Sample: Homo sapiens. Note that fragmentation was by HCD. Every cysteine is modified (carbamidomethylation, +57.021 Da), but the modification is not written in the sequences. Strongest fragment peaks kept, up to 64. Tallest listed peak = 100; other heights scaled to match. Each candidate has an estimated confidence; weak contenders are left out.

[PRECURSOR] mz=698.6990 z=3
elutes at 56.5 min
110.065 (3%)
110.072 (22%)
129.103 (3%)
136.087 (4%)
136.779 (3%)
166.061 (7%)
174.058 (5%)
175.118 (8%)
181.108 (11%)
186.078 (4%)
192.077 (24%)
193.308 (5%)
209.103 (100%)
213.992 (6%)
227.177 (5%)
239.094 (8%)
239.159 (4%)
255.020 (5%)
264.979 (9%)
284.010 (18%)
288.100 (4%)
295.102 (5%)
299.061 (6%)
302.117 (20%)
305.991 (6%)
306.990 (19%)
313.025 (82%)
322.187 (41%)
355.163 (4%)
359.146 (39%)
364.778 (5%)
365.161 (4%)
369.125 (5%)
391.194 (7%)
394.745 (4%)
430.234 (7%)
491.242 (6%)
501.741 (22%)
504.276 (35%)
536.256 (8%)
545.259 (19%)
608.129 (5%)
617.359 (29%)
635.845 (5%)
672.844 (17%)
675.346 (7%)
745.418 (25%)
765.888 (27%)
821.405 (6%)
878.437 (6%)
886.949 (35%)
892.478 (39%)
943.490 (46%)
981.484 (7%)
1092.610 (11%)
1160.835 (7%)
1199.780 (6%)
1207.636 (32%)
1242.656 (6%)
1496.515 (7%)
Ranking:
1) AHILEWHDSLFQILSER (99%)
Elemental formula: C96H144N26O27
Theoretical neutral mass: 2093.0694 Da
Mass error: +2.7 ppm
Organism: Homo sapiens
Observed mass: 2093.075 Da
Peak assignments: 209.103 b2 | 943.490 y15^2 | 322.187 b3 | 892.478 y7 | 504.276 y4 | 886.949 y14^2 | 1207.636 y10 | 617.359 y5 | 765.888 y12^2 | 745.418 y6 | 501.741 b8^2 | 110.072 imm. H | 545.259 b9^2 | 672.844 y11^2 | 1092.610 y9 | 181.108 a2 | 175.118 y1 | 536.256 b9-H2O^2 | 391.194 y3 | 878.437 y14-NH3^2 | 821.405 y13-H2O^2